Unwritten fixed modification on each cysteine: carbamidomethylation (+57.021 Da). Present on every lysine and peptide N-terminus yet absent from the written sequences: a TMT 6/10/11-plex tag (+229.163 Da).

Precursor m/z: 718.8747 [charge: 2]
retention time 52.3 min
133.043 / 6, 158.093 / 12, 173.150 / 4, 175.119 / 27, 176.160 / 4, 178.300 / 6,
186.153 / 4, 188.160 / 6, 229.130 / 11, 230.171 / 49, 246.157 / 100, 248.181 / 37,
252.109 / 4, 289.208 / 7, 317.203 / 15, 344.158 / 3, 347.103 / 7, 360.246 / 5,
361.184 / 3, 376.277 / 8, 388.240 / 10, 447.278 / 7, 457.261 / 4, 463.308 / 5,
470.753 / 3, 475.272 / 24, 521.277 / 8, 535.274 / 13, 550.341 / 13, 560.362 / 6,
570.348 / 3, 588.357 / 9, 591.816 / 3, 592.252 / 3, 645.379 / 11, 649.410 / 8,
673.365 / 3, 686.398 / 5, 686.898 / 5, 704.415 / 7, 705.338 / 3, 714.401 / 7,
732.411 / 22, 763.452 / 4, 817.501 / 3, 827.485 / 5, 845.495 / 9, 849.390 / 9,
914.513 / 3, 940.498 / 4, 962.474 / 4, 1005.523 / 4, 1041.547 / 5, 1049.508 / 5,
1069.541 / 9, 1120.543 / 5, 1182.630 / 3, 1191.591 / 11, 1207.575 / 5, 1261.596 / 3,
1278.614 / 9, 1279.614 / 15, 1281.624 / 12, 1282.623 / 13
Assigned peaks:
y(2) 246.16
intact tag 230.17
y(1) 175.12
b(3) 475.27
b(6) 732.41
b(1) 317.20
y(1)-NH3 158.09
b(10) 1191.59
y(2)-NH3 229.13
b(5) 645.38
b(2) 388.24
y(8) 849.39
b(4) 588.36
b(7) 845.50
a(1) 289.21
a(3) 447.28
a(6) 704.42
internal CAD 347.10
b(6)-H2O 714.40
imm. C(cam) 133.04
a(4) 560.36
y(10) 1049.51
a(2) 360.25
b(7)-H2O 827.49
y(11) 1120.54
y(9) 962.47
b(3)-H2O 457.26
b(8) 1005.52
b(4)-H2O 570.35
y(5) 592.25
y(3)-NH3 344.16
a(7) 817.50
y(6) 705.34
y(3) 361.18
Interpretation: SASIGSLCADAR
Probability: 99%
Bond coverage: 11 of 11
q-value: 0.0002
Protein match: Myelin proteolipid protein (Plp1, P60202)
Protein positions: 194-205
Species: Mus musculus
Cleavage: one end was not made by the enzyme
Order taken from the database: none

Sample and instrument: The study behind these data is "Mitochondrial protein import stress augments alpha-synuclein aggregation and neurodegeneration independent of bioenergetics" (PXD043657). The origin of the sample is Mus musculus. Sample details: material: spinal cord, Triton X-100 insoluble fraction; extract: 0.5% Triton X-100 insoluble fraction. Peptides were generated by digestion with trypsin. Acquisition instrument: Orbitrap Fusion Lumos.